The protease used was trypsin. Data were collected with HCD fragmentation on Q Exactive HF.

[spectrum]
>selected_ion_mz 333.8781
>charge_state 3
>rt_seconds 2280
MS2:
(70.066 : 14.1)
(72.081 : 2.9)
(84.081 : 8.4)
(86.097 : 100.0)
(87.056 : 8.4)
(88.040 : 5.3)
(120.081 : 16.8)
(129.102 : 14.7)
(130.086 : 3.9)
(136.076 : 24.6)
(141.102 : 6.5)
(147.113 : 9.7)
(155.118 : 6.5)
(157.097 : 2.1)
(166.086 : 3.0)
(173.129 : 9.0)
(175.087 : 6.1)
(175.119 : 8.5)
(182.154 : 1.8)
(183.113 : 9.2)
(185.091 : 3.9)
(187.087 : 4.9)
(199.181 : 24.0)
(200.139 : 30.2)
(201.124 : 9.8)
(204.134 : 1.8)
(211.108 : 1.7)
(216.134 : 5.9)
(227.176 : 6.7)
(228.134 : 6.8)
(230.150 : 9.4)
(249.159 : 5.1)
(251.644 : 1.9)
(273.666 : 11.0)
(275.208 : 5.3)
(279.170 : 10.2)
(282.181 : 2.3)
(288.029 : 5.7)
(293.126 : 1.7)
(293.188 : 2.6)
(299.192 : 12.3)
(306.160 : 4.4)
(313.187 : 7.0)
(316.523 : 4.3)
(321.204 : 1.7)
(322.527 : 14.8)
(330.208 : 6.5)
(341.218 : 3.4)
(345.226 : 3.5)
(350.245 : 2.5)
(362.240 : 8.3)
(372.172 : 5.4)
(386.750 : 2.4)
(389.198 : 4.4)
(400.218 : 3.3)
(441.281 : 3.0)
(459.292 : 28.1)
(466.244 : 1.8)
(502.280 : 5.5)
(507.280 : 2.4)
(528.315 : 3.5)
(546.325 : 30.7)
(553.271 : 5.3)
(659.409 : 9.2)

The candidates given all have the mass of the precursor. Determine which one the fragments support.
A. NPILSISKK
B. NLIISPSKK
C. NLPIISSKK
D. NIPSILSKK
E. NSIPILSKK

Which one? B, NLIISPSKK.

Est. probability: 99%
Interpreted peaks: imm(P) (70.066), imm(K-NH3) (84.081), imm(L/I) (86.097), a1 (87.056), y1-H2O (129.102), y1-NH3 (130.086), y1 (147.113), internal SP-CO (157.097), internal IS-CO (173.129), internal IS-H2O (183.113), internal SP (185.091), internal LI-CO (199.181), a2 (200.139), internal IS (201.124), b2-NH3 (211.108), internal SK (216.134), internal LI (227.176), b2 (228.134), y4^2 (230.150), y5^2 (273.666), y2 (275.208), internal PSK (313.187), y6-H2O^2 (321.204), y6^2 (330.208), b3 (341.218), y3 (362.240), y7^2 (386.750), internal SPSK (400.218), y4-H2O (441.281), y4 (459.292), y5-H2O (528.315), y5 (546.325), y6 (659.409)